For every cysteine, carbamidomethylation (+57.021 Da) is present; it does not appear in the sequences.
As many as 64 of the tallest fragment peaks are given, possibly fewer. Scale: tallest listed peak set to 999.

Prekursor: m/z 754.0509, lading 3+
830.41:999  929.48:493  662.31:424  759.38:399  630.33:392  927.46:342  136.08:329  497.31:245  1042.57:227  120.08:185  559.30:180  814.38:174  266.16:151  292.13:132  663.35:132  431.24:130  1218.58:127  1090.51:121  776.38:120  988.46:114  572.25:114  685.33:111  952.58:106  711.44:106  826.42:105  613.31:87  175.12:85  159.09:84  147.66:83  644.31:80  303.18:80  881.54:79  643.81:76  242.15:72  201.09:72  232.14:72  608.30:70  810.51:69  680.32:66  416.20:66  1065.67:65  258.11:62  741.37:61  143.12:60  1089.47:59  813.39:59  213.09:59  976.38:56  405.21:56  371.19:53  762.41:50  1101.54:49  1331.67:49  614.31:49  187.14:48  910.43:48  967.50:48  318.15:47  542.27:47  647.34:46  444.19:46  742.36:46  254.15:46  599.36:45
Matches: {"AADWQLEIYQLVAEAQQAGR": "99%"}
PTMs: none
Molecular formula: C100H154N28O32
Calculated monoisotopic mass: 2259.1284 Da
Matched intensity: 63%
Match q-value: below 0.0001
Protein match: Probable cytoplasmic peptidase PepQ (pepQ, I6YDN6)
Taxon: Mycobacterium tuberculosis
Order taken from the database: A1-D3, Y9-Q10
Fragment assignments:
* 175.12 = y1 +R
* 232.14 = y2 +G
* 303.18 = y3 +A
* 431.24 = y4 +Q
* 559.30 = y5 +Q
* 630.33 = y6 +A
* 759.38 = y7 +E
* 830.41 = y8 +A
* 929.48 = y9 +V
* 1042.57 = y10 +L
* 258.11 = b3 +AAD
* 444.19 = b4 +W
* 572.25 = b5 +Q
* 685.33 = b6 +L
* 814.38 = b7 +E
* 927.46 = b8 +I
* 1218.58 = b10 +YQ
* 1331.67 = b11 +L
* 542.27 = y5-NH3
* 613.31 = y6-NH3
* 741.37 = y7-H2O
* 742.36 = y7-NH3
* 813.39 = y8-NH3
* 910.43 = b8-NH3
* 416.20 = a4
* 201.09 = internal-AE
* 242.15 = internal-QL
* 292.13 = internal-YQ
* 371.19 = internal-QLE
* 405.21 = internal-IYQ
* 136.08 = immonium Y
* 159.09 = immonium W
Looks chimeric with: FGATHVYPDINAALM(+15.99)GIAEVTYGLM(+15.99)AQK (4+), giving y6 663.35, b7 776.38, y7 826.42, b9 988.46, b10 1101.54

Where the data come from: The sample under study is from Mycobacterium tuberculosis H37Rv. Proteins were proteolysed with trypsin. The mass spectrometer used for acquisition was Orbitrap Eclipse.